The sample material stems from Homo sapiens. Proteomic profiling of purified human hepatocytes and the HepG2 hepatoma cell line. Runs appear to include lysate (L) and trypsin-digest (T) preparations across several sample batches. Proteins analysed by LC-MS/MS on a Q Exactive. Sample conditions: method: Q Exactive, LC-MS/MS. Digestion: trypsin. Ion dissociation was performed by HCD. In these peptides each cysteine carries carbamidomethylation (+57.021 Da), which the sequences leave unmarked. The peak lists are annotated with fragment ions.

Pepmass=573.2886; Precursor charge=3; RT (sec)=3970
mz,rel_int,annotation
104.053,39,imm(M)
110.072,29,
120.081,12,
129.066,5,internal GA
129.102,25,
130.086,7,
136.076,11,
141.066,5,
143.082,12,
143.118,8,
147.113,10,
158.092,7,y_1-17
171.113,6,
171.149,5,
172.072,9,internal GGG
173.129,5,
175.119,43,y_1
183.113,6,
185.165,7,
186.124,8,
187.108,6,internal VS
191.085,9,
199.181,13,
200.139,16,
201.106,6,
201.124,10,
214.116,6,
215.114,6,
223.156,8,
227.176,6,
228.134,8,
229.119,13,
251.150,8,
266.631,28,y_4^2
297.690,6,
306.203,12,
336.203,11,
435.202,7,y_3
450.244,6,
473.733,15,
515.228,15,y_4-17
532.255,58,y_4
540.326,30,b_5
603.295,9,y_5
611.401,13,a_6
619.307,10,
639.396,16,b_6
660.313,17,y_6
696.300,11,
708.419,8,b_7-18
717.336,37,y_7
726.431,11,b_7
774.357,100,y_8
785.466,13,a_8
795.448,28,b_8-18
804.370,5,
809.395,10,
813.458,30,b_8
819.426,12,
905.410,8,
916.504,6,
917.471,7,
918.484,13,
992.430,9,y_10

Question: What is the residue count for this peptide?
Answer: It contains 17 residues.

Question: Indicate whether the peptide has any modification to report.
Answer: The answer is no.

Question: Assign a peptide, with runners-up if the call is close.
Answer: GRLVNVSSMGGGAPMER (very high)